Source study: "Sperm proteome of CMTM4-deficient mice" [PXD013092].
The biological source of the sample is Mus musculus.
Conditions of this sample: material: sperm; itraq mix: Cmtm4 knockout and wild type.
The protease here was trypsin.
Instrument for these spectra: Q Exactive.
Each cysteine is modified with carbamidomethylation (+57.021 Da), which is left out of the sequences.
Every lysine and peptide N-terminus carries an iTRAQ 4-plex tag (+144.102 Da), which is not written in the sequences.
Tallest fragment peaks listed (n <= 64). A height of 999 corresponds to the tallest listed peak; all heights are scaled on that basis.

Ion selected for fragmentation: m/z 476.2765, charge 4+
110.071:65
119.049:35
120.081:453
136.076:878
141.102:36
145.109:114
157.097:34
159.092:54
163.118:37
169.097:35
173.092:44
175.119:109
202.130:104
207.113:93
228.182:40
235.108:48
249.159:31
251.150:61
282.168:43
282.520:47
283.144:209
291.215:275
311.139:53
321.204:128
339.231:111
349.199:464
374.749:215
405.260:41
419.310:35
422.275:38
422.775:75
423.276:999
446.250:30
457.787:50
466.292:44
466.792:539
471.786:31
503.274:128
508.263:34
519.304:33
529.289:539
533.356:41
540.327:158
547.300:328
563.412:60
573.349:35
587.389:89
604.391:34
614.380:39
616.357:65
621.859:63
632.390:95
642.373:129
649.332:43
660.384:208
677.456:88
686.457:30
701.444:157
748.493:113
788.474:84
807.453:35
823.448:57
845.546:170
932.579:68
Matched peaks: y1 +K at 291.215, y2 +K at 563.412, y3 +N at 677.456, y3^2 at 339.231, y4 +A at 748.493, y4^2 at 374.749, y5 +P at 845.546, y5^2 at 423.276, y5^3 at 282.520, y6 +S at 932.579, y6^2 at 466.792, y7^2 +F at 540.327, y8^2 +Y at 621.859, b1 +G at 202.130, b2 +F at 349.199, b3 +P at 446.250, b4 +T at 547.300, b5 +I at 660.384, b6 +Y at 823.448, y6-H2O^2 at 457.787, b4-H2O at 529.289, b5-H2O at 642.373, a2 at 321.204, a4 at 519.304, a5 at 632.390, PA-CO internal at 141.102, PA internal at 169.097, FS-CO internal at 207.113, FS internal at 235.108, YF-CO internal at 283.144, YF internal at 311.139, immonium F at 120.081, immonium Y at 136.076, intact tag at 145.109
Leading candidate: GFPTIYFSPANKK
Estimated confidence: very strong, 99%
PTMs: only the fixed ones; Elemental formula: C83[13C]9H140N19[15N]3O21; Calculated mass: 1901.0776 Da; Error: -0.4 ppm; Matched intensity: 81%; Backbone bonds with an ion: 12 of 12; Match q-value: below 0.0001; From protein: Protein disulfide-isomerase A3 (Pdia3, P27773); Residues: 449-461; Species: Mus musculus; Neutral mass: 1901.077 Da; Residues the ladder does not order: none